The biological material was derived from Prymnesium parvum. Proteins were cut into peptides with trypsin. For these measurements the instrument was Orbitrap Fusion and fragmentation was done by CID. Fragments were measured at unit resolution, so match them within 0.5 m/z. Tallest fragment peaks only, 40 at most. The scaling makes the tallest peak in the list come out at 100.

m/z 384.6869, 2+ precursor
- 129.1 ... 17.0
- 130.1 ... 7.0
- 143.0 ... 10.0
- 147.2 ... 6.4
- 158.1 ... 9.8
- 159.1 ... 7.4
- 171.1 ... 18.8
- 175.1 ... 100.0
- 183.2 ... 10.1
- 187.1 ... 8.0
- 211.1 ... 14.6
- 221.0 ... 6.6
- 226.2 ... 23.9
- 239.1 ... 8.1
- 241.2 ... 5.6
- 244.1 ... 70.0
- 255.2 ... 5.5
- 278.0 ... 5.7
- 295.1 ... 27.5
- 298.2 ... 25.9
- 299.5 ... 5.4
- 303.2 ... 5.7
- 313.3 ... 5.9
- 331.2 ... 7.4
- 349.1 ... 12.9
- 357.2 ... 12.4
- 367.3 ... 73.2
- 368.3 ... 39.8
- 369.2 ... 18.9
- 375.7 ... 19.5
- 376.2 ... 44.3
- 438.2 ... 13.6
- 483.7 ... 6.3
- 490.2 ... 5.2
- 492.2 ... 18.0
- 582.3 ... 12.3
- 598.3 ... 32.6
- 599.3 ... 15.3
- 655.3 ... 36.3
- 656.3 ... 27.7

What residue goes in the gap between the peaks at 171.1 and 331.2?
gap=160.1; residue=cysteine (C) with carbamidomethylation; residue mass=160.0

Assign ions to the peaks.
147.2 → y1 +K
438.2 → y4 +FSG
598.3 → y5 +C(cam)
655.3 → y6 +G
171.1 → b2 +IG
331.2 → b3 +C(cam)
129.1 → y1-H2O
187.1 → y2-NH3
313.3 → b3-H2O
143.0 → a2
303.2 → a3
375.7 → precursor-H2O^2
599.3 → y5 13C

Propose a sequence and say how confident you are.
IGC(cam)FSGK (90%)